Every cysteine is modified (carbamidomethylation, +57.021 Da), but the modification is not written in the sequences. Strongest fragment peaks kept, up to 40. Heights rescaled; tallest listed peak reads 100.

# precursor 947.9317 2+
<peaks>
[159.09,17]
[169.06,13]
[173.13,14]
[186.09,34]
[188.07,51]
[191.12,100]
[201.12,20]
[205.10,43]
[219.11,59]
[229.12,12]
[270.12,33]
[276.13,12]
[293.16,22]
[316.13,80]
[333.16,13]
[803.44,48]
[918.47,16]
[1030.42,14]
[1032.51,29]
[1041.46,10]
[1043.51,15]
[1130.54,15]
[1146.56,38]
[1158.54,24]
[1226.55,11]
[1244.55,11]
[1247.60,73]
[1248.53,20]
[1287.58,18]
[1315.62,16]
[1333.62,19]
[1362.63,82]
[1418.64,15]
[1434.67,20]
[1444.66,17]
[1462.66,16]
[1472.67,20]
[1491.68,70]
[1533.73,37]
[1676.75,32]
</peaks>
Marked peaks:
  205.10 y1
  803.44 y6
  918.47 y7
  1032.51 y8
  1146.56 y9
  1247.60 y10
  1362.63 y11
  1491.68 y12
  1676.75 y14
  219.11 b2
  276.13 b3
  1248.53 b11
  1462.66 b13
  316.13 y2-18
  1444.66 b13-18
  191.12 a2
  1434.67 a13
  173.13 internal TV-28
  186.09 internal GQ
  201.12 internal TV
  229.12 internal VE
  333.16 internal FGQ
  159.09 imm W
Best candidate: AFGQEDTNNDRITVEW
Certainty: 99%
Matched intensity: 72% | Backbone bonds with an ion: 12 of 15 | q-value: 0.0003 | Order not fixed by the main ion series: A1-F2, I12-T13, V14-E15

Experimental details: The sample was sourced from Caenorhabditis elegans. Experimental condition: strain: syp-4::ha(ie29); gfp::cosa-1(meIs8); genotype: HA-tagged SYP-4, GFP-tagged COSA-1; material: meiotic nuclei from germline; time: young adult (48 hours after L1); medium: peptone-enriched nematode growth medium with E. coli OP50; treatment: bait: anti-HA antibody (SYP-4::HA); extract: anti-HA immunoprecipitation, in-gel digestion. Digested with chymotrypsin.